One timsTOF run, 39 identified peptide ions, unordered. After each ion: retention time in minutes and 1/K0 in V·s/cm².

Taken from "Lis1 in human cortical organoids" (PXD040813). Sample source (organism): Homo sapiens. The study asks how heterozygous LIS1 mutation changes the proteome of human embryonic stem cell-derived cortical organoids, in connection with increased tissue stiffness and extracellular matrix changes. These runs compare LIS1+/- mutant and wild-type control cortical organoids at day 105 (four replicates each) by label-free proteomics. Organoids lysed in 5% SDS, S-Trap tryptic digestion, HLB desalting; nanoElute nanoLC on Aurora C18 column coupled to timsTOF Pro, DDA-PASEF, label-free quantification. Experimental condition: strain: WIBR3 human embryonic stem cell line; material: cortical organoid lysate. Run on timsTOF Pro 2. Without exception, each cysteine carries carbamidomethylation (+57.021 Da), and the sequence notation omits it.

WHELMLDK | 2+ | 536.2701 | 35.3 min | 0.825
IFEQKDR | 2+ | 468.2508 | 4.4 min | 0.794
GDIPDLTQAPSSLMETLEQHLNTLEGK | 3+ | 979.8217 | 100.2 min | 1.006
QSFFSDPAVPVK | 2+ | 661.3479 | 52.2 min | 0.924
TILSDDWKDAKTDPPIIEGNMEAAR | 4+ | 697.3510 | 57.4 min | 0.948
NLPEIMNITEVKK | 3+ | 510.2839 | 51.8 min | 0.740
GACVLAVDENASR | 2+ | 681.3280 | 52.6 min | 0.919
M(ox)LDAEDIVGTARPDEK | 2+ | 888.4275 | 41.6 min | 1.083
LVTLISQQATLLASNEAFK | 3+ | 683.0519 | 73.2 min | 0.919
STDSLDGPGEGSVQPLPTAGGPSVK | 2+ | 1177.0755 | 48.5 min | 1.186
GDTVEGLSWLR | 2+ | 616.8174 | 58.4 min | 0.887
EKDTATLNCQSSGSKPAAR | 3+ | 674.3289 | 7.3 min | 0.836
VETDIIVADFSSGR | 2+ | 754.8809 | 58.3 min | 0.974
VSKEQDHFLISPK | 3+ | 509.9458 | 23.2 min | 0.822
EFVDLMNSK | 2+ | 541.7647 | 45.0 min | 0.832
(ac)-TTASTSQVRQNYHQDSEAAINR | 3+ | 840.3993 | 26.5 min | 0.954
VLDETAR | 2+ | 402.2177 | 8.5 min | 0.754
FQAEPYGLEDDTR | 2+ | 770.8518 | 41.2 min | 0.964
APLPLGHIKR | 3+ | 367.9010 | 19.4 min | 0.683
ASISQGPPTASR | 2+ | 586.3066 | 13.6 min | 0.845
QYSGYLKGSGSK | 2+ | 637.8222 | 9.9 min | 0.907
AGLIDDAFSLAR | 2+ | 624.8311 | 66.9 min | 0.882
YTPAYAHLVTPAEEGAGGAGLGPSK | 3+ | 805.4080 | 49.4 min | 0.932
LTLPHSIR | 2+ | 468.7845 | 28.0 min | 0.824
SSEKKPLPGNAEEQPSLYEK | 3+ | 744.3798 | 24.2 min | 0.898
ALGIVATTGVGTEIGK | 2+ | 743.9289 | 52.3 min | 1.052
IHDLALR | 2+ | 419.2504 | 40.3 min | 0.760
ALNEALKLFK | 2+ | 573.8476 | 48.9 min | 0.900
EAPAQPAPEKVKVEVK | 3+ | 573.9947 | 20.6 min | 0.823
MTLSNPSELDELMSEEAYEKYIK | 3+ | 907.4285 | 73.4 min | 1.046
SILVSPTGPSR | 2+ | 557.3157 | 31.4 min | 0.852
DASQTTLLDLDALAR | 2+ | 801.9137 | 72.6 min | 1.011
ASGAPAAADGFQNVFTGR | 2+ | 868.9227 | 53.3 min | 1.030
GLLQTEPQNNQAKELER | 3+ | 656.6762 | 31.4 min | 0.892
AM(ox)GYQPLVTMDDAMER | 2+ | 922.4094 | 55.4 min | 1.065
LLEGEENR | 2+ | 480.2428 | 11.5 min | 0.801
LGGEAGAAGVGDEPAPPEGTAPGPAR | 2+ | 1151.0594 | 39.1 min | 1.157
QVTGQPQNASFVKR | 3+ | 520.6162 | 16.2 min | 0.793
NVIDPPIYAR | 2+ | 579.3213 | 43.0 min | 0.871